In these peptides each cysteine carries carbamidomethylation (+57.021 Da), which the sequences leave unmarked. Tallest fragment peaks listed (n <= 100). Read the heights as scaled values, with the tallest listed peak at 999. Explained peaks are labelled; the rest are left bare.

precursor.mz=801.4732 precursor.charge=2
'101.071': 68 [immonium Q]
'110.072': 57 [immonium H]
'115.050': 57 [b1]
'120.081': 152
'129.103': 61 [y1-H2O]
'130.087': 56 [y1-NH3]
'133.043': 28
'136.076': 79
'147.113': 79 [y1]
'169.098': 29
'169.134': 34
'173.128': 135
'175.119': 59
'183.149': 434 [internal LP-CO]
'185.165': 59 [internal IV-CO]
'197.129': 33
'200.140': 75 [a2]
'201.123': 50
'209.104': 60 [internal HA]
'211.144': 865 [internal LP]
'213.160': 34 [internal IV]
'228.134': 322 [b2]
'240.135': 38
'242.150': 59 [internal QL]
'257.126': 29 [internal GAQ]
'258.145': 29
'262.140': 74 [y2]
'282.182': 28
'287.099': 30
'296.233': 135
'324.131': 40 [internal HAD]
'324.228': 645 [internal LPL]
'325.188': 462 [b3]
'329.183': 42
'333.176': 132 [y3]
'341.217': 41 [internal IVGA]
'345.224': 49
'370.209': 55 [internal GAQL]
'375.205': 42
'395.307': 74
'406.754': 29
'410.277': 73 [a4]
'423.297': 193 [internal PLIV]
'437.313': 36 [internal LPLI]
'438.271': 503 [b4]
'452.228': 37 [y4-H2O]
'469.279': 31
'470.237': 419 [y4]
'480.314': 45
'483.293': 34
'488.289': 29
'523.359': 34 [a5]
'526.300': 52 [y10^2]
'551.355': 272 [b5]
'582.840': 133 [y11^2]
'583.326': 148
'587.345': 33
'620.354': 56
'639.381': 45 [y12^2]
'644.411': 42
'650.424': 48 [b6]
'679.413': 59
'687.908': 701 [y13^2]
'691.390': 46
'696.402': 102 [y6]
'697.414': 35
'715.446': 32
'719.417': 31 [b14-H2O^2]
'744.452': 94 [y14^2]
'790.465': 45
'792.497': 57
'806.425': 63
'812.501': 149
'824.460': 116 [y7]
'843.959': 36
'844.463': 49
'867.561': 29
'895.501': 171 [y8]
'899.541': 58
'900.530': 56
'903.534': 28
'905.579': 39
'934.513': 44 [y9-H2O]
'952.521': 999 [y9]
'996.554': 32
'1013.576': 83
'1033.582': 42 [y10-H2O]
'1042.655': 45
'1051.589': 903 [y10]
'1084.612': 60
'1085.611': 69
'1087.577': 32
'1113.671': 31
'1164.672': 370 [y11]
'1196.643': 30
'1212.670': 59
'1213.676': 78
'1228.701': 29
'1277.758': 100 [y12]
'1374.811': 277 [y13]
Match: (carb)-ALPLIVGAQLIHADK, high, 99%
Modified residues: carbamylation on the N-terminus | Molecular formula: C73H124N20O20 | Error: +1.1 ppm | Share of listed intensity explained: 77% | Bonds covered: 13 of 14 | Source protein: Heterochromatin protein 1-binding protein 3 (HP1BP3, Q5SSJ5) | Taxon: Homo sapiens | Observed mass: 1600.932 Da

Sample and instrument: Material from Homo sapiens was analysed. Proteins were cut into peptides with trypsin. MS/MS fragmentation: HCD.